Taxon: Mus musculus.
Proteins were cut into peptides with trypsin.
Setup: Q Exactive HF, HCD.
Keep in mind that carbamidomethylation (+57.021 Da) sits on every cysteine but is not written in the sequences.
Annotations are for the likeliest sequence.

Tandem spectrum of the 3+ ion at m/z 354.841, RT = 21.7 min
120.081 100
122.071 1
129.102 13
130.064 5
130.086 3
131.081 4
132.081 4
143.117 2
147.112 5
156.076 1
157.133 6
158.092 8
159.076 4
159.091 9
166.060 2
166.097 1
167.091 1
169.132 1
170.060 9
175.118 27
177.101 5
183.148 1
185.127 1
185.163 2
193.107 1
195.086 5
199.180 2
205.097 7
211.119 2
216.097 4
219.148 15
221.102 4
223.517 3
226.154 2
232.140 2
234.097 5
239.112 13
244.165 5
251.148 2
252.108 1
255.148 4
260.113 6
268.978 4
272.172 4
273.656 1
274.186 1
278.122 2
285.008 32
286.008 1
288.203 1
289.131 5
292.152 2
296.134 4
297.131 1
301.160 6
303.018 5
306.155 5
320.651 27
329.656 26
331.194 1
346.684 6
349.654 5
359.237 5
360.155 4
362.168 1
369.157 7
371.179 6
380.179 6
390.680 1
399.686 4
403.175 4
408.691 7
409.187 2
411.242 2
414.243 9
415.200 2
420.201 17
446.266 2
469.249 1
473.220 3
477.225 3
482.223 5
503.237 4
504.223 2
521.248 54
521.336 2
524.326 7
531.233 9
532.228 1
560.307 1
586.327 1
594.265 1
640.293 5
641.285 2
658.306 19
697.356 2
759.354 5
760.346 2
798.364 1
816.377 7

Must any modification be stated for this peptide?
No modifications to list.

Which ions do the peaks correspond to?
120.081 (Imm-F) | 131.081 (internal GT-28) | 158.092 (y1-17) | 159.076 (internal GT) | 175.118 (y1) | 177.101 (internal FG-28) | 205.097 (internal FG) | 211.119 (internal TH-28) | 216.097 (internal TN) | 219.148 (a2) | 221.102 (internal TH-18) | 239.112 (internal TH) | 278.122 (internal GTH-18) | 289.131 (y2-17) | 296.134 (internal GTH) | 306.155 (y2) | 320.651 (y5-18^2) | 329.656 (y5^2) | 371.179 (y6-18^2) | 380.179 (y6^2) | 399.686 (y7-18^2) | 403.175 (y3-17) | 408.691 (y7^2) | 420.201 (y3) | 473.220 (y8-18^2) | 482.223 (y8^2) | 503.237 (y4-18) | 504.223 (y4-17) | 521.248 (y4) | 640.293 (y5-18) | 641.285 (y5-17) | 658.306 (y5) | 759.354 (y6) | 798.364 (y7-18) | 816.377 (y7)

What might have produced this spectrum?
VFGTHTNMR (confident)